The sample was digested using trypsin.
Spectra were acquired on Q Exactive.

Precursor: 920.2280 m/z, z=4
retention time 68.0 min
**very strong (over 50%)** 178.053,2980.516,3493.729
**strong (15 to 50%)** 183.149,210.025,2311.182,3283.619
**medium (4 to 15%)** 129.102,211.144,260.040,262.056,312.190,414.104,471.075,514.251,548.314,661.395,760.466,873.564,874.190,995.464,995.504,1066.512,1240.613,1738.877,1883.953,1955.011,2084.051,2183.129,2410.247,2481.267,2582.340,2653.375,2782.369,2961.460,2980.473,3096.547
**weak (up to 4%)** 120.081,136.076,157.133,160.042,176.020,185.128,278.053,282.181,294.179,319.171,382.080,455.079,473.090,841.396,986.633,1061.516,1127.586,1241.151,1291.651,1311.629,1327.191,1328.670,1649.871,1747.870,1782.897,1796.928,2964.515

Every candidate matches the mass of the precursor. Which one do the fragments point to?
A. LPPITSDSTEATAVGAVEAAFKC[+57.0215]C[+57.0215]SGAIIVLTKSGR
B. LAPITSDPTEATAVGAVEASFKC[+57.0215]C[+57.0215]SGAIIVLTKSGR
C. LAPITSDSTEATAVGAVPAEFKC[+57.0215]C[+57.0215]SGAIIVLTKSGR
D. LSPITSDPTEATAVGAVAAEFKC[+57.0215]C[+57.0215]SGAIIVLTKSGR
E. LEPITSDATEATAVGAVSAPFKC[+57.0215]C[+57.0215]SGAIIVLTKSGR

(B)

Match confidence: 99%
Labelled peaks: y3 = 319.17, y5 = 548.31, y6 = 661.40, y7 = 760.47, y9 = 986.63, y15 = 1649.87, y16 = 1796.93, y18 = 1955.01, y19 = 2084.05, y20 = 2183.13, y21(2+) = 1127.59, y22 = 2311.18, y23 = 2410.25, y24 = 2481.27, y24(2+) = 1241.15, y25 = 2582.34, y26 = 2653.38, y26(2+) = 1327.19, y29 = 2980.52, y31(3+) = 1061.52, y32 = 3283.62, y34 = 3493.73, y34(4+) = 874.19, y35(2+) = 1782.90, b2 = 185.13, b3 = 282.18, y34-NH3(2+) = 1738.88, a2 = 157.13, internal PI-CO = 183.15, internal PI = 211.14, internal PIT-H2O = 294.18, internal PIT = 312.19, internal PITSD = 514.25, Imm-F = 120.08